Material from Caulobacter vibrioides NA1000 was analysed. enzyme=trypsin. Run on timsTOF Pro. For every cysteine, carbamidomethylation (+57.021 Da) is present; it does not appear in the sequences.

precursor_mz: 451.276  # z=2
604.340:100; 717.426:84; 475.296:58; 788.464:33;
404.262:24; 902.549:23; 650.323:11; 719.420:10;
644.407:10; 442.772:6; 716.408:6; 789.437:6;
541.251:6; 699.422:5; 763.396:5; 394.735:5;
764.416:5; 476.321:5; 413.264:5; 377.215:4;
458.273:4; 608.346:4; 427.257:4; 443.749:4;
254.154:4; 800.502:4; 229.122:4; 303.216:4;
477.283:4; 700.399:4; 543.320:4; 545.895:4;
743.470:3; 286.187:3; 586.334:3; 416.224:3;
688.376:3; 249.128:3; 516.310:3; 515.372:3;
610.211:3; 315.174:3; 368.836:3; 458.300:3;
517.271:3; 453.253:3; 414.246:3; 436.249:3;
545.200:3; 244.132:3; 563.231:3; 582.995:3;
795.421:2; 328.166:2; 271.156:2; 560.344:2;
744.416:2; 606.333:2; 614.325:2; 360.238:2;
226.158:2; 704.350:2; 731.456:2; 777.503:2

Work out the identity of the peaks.
303.216 is y2 +KR | 404.262 is y3 +T | 475.296 is y4 +A | 604.340 is y5 +E | 717.426 is y6 +I | 788.464 is y7 +A | 394.735 is y7^2 | 427.257 is b4 | 286.187 is y2-17 | 458.273 is y4-17 | 586.334 is y5-18 | 699.422 is y6-18 | 700.399 is y6-17

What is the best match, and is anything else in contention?
LAIEATKR [0.99]

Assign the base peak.
The peak at m/z 604.340 is y5: the last 5 residues (EATKR), charge 1+.